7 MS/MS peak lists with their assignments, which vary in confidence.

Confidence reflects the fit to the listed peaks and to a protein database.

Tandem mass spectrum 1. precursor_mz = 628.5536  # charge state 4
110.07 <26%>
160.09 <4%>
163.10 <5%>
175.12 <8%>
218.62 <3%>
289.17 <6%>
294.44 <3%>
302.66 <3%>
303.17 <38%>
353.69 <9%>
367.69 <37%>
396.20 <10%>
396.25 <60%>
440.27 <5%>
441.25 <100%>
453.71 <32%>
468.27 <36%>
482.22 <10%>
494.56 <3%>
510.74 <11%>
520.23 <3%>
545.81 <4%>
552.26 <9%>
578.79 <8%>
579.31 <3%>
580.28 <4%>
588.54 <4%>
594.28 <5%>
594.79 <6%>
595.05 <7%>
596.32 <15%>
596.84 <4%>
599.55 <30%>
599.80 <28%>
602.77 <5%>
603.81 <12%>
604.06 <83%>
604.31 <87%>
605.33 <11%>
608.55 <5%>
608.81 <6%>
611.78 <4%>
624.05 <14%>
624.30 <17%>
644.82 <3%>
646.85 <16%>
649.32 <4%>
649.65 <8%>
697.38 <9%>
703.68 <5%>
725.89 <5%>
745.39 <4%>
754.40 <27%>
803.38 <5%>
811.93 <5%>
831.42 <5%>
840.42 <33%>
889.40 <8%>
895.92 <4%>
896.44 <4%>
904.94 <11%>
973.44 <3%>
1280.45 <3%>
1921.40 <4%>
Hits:
  (itraq8)-YHEGDGGTTTTES(ph)PSK(itraq8)R, 0.90
  (itraq8)-YHEGDGGTTTT(ph)ESPSK(itraq8)R, 0.05
Localization is not certain.
Modified residues: an iTRAQ 8-plex tag on the N-terminus, phosphorylation on S13 and an iTRAQ 8-plex tag on K16; Monoisotopic mass: 2510.1900 Da; Intensity explained: 65%; Order not fixed by the main ion series: T11-S13, P14-K16
Explained peaks (top candidate):
110.07,immonium H
175.12,y1
303.17,b2 2+
367.69,b3 2+
396.20,b4 2+
396.25,y4 2+
453.71,b5 2+
468.27,b1
482.22,b6 2+
510.74,b7 2+
545.81,y7-H3PO4 2+
552.26,b8-H2O 2+
594.79,y7 2+
602.77,b9-H2O 2+
604.06,precursor-H3PO4 4+
604.31,precursor-H3PO4 4+ M+1
605.33,b2
611.78,b9 2+
624.05,precursor-H2O 4+
624.30,precursor-NH3 4+
646.85,y9-H3PO4 2+
697.38,y10-H3PO4 2+
725.89,y11-H3PO4 2+
754.40,y12-H3PO4 2+
803.38,y12 2+
840.42,y14-H3PO4 2+
889.40,y14 2+
904.94,y15-H3PO4 2+

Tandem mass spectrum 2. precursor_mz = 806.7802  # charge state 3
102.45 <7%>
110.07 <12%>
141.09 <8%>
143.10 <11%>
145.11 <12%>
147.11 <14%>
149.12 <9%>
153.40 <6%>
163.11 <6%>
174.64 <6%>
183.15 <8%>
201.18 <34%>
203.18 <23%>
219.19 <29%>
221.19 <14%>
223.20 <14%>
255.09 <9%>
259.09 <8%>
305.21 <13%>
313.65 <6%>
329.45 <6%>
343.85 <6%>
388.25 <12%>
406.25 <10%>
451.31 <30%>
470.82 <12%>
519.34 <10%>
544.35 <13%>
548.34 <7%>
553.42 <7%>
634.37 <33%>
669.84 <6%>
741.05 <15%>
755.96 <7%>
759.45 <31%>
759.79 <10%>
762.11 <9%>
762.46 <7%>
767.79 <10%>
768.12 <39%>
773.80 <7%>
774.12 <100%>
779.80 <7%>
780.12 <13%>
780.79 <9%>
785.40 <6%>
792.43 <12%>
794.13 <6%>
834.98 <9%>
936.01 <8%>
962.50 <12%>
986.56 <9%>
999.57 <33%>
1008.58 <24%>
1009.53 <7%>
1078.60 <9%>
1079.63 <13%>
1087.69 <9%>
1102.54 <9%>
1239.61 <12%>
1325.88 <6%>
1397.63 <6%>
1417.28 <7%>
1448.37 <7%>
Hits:
  (itraq8)-TLDSATS(ph)TGIFGK(itraq8)K(itraq8), 0.60
  (itraq8)-TLDSAT(ph)STGIFGK(itraq8)K(itraq8), 0.20
  (itraq8)-TLDSATST(ph)GIFGK(itraq8)K(itraq8), 0.15
  (itraq8)-TLDS(ph)ATSTGIFGK(itraq8)K(itraq8), 0.05
Localization is not certain.
Taxon: Phaeodactylum tricornutum
Explained peaks (top candidate):
305.21,cleaved tag
406.25,b1
451.31,y1
470.82,y3 2+
519.34,b2
544.35,y4 2+
634.37,b3
774.12,precursor-H3PO4 3+
792.43,b5
962.50,b7-H3PO4
1087.69,y4

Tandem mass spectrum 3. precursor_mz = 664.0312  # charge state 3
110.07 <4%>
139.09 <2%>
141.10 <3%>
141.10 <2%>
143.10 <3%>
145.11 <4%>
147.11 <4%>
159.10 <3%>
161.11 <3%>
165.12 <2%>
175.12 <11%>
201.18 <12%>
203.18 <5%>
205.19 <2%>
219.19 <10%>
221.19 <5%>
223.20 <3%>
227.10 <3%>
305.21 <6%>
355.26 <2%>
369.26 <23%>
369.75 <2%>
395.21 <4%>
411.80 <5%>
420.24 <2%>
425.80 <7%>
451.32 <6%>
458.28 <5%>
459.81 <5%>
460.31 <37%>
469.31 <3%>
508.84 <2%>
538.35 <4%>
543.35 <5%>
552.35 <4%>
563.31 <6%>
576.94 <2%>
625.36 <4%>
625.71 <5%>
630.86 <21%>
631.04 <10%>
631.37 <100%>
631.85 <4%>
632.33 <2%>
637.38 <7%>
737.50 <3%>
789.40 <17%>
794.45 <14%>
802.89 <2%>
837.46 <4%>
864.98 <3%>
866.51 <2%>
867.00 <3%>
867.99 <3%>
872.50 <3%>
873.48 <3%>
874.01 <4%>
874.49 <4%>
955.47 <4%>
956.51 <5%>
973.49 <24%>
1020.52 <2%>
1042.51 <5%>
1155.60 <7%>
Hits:
  (itraq8)-K(itraq8)IS(ph)PSPELSSTR, 0.98
Modified residues: an iTRAQ 8-plex tag on the N-terminus, an iTRAQ 8-plex tag on K1 and phosphorylation on S3; Monoisotopic mass: 1989.0757 Da; Intensity explained: 55%; Taxon: Phaeodactylum tricornutum; Order not fixed by the main ion series: P4-S5, P6-E7, L8-T11
Explained peaks:
175.12,y1
227.10,internal-PE
305.21,cleaved tag
369.26,b1 2+
395.21,y7 2+
425.80,b2 2+
460.31,b3-H3PO4 2+
508.84,b4-H3PO4 2+
552.35,b5-H3PO4 2+
563.31,y5
631.37,precursor-H3PO4 3+
737.50,b1
789.40,y7
955.47,y9-H2O
973.49,y9
1042.51,y10-H3PO4
1155.60,y11-H3PO4

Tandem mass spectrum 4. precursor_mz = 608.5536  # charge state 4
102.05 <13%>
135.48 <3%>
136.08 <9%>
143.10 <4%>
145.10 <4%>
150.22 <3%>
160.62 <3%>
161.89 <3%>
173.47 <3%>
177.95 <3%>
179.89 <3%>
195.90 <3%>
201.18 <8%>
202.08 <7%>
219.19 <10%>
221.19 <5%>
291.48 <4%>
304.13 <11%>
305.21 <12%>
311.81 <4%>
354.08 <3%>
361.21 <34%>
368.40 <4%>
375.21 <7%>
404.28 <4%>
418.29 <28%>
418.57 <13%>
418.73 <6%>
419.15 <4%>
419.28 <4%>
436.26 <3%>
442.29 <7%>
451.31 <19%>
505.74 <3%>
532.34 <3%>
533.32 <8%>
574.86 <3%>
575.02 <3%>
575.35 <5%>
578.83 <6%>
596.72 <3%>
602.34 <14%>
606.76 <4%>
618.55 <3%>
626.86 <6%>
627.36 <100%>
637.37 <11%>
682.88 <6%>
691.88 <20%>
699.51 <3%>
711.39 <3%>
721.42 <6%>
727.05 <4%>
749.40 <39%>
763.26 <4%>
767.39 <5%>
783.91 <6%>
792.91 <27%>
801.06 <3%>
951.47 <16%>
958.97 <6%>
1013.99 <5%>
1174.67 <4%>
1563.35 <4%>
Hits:
  (itraq8)-IDS(ph)FSDEPSRLYGEK(itraq8), 0.98
Modified residues: an iTRAQ 8-plex tag on the N-terminus, phosphorylation on S3 and an iTRAQ 8-plex tag on K15; Monoisotopic mass: 2430.1929 Da; Intensity explained: 59%; Taxon: Phaeodactylum tricornutum; Order not fixed by the main ion series: S3-F4, S9-Y12, G13-E14
Explained peaks:
102.05,immonium E
136.08,immonium Y
305.21,cleaved tag
418.29,b1
418.57,y8 3+
451.31,y1
533.32,b2
578.83,y7 2+
602.34,b3-H3PO4
627.36,y8 2+
637.37,y3
682.88,y9-H2O 2+
691.88,y9 2+
749.40,y10 2+
767.39,b11-H3PO4 2+
792.91,y11 2+
951.47,b6-H3PO4

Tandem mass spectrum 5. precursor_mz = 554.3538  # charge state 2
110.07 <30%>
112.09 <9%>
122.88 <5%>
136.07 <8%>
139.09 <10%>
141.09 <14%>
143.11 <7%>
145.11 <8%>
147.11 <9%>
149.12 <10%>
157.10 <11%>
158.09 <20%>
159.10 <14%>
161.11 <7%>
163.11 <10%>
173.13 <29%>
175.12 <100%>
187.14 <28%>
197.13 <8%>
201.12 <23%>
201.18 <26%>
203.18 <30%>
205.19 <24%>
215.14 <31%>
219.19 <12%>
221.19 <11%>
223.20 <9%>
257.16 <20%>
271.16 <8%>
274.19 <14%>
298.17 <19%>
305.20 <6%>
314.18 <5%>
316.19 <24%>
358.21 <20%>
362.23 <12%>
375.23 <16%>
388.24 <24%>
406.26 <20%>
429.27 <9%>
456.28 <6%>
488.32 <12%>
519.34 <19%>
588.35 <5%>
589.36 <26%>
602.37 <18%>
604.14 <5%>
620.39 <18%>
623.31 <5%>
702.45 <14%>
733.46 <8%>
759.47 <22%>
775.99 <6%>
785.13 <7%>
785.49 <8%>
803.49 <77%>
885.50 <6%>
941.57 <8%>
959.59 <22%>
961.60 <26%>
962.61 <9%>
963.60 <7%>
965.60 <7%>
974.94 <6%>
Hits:
  (itraq8)-TITITVR, 0.99
Modified residues: an iTRAQ 8-plex tag on the N-terminus; Monoisotopic mass: 1106.6966 Da; Intensity explained: 36%; Taxon: Phaeodactylum tricornutum; Order not fixed by the main ion series: none
Explained peaks:
112.09,immonium R-NH3
158.09,y1-NH3
175.12,y1
257.16,y2-NH3
274.19,y2
298.17,internal-TIT-H2O
316.19,internal-TIT
358.21,y3-NH3
375.23,y3
406.26,b1
429.27,internal-ITIT
488.32,y4
519.34,b2
589.36,y5
602.37,b3-H2O
620.39,b3
702.45,y6

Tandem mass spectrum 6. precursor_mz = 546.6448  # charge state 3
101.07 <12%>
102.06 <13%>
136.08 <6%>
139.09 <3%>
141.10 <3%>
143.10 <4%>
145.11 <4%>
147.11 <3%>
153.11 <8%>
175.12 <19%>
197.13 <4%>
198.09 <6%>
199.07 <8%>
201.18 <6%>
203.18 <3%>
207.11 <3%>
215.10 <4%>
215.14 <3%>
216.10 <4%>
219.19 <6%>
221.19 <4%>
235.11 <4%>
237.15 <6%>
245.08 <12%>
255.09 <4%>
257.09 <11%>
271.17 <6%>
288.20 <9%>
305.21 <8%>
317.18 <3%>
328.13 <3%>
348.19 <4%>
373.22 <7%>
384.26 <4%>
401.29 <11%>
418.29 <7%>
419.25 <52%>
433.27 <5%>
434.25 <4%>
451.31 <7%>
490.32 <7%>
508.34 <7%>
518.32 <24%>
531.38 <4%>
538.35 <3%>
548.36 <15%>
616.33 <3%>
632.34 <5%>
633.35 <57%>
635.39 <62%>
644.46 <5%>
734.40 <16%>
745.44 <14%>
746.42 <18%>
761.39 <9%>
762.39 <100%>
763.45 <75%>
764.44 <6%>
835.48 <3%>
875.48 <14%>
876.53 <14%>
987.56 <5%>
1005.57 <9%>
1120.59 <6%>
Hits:
  (itraq8)-NVDEIQSFLLR, 0.99
Modified residues: an iTRAQ 8-plex tag on the N-terminus; Monoisotopic mass: 1636.9091 Da; Intensity explained: 79%; Taxon: Phaeodactylum tricornutum; Order not fixed by the main ion series: none
Explained peaks:
101.07,immonium Q
102.06,immonium E
175.12,y1
198.09,internal-QS-H2O
207.11,internal-SF-CO
215.10,internal-VD
216.10,internal-QS
235.11,internal-SF
245.08,internal-DE
271.17,y2-NH3
288.20,y2
348.19,internal-SFL
373.22,y6-H2O 2+
384.26,y3-NH3
401.29,y3
419.25,b1
490.32,a2
518.32,b2
548.36,y4
616.33,b3-NH3
633.35,b3
635.39,y5
734.40,a4
745.44,y6-H2O
746.42,y6-NH3
762.39,b4
763.45,y6
875.48,b5
876.53,y7
987.56,y8-H2O
1005.57,y8
1120.59,y9

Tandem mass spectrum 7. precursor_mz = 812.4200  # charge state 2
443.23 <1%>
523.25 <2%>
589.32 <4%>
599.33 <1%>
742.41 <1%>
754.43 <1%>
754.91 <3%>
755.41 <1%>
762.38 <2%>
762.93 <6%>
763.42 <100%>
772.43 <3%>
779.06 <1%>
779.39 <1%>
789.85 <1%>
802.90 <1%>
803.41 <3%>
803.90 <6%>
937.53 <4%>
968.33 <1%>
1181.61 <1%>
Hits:
  (itraq8)-GSAS(ph)PQLRPNGR, 0.75
  (itraq8)-GS(ph)ASPQLRPNGR, 0.10
Localization is not certain.
Taxon: Phaeodactylum tricornutum
Explained peaks (top candidate):
443.23,y4
589.32,b4-H3PO4
599.33,y5
763.42,precursor-H3PO4 2+
803.41,precursor-H2O 2+
803.90,precursor-NH3 2+
937.53,y8
1181.61,b8

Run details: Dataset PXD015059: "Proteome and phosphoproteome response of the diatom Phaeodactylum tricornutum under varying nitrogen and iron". Species sampled: Phaeodactylum tricornutum. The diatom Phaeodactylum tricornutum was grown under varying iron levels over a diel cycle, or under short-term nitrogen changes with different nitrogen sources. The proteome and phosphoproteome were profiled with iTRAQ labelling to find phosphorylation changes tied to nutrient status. Proteins were subjected to digestion with trypsin. Tandem mass spectra were obtained on LTQ Orbitrap Velos.